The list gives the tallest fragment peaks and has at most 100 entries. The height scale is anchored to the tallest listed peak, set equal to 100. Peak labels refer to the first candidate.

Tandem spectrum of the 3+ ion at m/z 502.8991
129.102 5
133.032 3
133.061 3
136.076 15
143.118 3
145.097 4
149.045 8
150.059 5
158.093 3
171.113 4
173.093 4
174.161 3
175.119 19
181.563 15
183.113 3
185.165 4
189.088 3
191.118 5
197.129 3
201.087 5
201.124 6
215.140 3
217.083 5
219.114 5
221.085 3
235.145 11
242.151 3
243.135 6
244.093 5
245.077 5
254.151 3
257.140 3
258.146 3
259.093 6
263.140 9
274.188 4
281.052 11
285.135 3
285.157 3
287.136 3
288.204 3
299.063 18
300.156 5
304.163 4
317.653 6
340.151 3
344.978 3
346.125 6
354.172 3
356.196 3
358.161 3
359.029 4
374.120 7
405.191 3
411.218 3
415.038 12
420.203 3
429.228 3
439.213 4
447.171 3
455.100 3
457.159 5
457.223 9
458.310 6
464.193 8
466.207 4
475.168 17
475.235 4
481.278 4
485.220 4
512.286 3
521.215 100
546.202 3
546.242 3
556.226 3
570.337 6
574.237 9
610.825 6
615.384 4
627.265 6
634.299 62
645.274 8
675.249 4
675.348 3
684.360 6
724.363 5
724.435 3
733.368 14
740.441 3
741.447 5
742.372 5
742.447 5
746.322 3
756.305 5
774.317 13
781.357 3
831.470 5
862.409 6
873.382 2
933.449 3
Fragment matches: 521.215 is y4; 634.299 is y5; 175.119 is y1; 475.168 is b4; 733.368 is y6; 774.317 is b7; 574.237 is b5; 464.193 is y3; 645.274 is b6; 374.120 is int DEE; 627.265 is b6-H2O; 862.409 is y7; 346.125 is b3; 317.653 is y5 2+; 259.093 is int EE; 217.083 is b2; 756.305 is b7-H2O; 245.077 is int DE; 300.156 is int EVA; 457.159 is b4-H2O; 201.087 is int AE; 171.113 is int VA; 304.163 is y2; 173.093 is int AE-CO; 358.161 is int EEV; 340.151 is int EEV-H2O; 287.136 is y2-NH3; 158.093 is y1-NH3; 447.171 is y3-NH3; 546.242 is a5; 746.322 is a7; 933.449 is y8; 556.226 is b5-H2O; 189.088 is a2; 143.118 is int VA-CO; 873.382 is b8
Candidate peptides:
#1 TDEEVAEVIGC(cam)ER, probability 0.99
Formula: C60H99N17O26S
Monoisotopic mass: 1505.6668 Da
Mass error: +5.8 ppm
Intensity explained: 53%
Backbone bonds with an ion: 11 of 12
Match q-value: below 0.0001
Protein match: Amidophosphoribosyltransferase (ADE4, P04046)
Taxon: Saccharomyces cerevisiae
Precursor neutral mass: 1505.675 Da

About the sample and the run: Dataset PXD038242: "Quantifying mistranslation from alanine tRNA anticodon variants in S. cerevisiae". In terms of species, the sample is from Saccharomyces cerevisiae. Sample details: material: cells; medium: medium lacking leucine and uracil. The sample was digested using trypsin. The peptide ions were fragmented by HCD; the mass spectrometer was Orbitrap Eclipse.